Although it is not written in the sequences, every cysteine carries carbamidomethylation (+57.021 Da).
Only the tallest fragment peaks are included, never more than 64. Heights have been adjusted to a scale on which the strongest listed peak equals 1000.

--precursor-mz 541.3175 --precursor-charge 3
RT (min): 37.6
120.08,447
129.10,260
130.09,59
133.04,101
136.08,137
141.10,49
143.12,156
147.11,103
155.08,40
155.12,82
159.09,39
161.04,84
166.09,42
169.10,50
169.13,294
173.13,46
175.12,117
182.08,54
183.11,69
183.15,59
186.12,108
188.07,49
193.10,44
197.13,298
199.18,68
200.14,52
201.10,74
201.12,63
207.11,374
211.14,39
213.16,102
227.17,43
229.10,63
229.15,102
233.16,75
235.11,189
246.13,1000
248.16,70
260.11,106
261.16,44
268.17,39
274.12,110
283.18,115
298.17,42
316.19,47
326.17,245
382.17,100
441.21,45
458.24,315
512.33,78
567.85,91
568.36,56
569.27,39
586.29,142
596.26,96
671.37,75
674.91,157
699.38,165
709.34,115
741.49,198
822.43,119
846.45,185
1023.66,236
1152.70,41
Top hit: CIPVEPGKPGLLLTK
Confidence in the match: 85%
Could also be: anything else [15%]
Modified residues: only the fixed ones | Formula: C74H128N18O20S
Explained peaks:
  129.10 y1-H2O
  130.09 y1-NH3
  133.04 a1
  147.11 y1
  229.15 y4-NH3 2+
  246.13 a2
  248.16 y2
  268.17 int PGL
  274.12 b2
  283.18 int PGK
  326.17 int PVE
  512.33 y10 2+
  567.85 y11-H2O 2+
  674.91 y13 2+
  741.49 y7
  1023.66 y10
  1152.70 y11

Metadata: The sample: genotype: wild type; material: liver. The peptides come from proteins digested with trypsin. The spectra were recorded with HCD fragmentation.